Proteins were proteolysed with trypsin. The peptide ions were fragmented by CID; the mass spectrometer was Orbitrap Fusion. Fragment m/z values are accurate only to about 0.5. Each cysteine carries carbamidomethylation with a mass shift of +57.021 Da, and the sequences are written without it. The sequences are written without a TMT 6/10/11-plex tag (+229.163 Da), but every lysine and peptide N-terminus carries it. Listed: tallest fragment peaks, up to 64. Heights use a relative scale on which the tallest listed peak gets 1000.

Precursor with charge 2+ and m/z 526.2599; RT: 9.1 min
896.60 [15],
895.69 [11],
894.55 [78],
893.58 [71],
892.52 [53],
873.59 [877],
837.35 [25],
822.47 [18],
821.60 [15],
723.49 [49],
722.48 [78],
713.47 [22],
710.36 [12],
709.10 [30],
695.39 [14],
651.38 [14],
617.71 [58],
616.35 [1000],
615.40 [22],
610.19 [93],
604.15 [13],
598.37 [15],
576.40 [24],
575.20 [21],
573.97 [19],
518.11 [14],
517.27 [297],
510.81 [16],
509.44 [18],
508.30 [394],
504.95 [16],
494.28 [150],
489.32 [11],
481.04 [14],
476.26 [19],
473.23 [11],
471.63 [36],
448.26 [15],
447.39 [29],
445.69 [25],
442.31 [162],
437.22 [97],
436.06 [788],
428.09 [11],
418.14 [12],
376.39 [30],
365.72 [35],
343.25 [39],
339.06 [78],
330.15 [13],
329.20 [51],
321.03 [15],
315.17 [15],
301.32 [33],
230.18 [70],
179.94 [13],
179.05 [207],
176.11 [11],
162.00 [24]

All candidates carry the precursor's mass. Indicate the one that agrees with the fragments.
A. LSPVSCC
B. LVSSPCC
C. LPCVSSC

B (LVSSPCC).

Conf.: 0.98
Annotated peaks: 179.05 y1, 339.06 y2, 436.06 y3, 610.19 y5, 709.10 y6, 343.25 b1, 442.31 b2, 616.35 b4, 713.47 b5, 873.59 b6, 162.00 y1-NH3, 517.27 prec-H2O++, 437.22 y3 iso1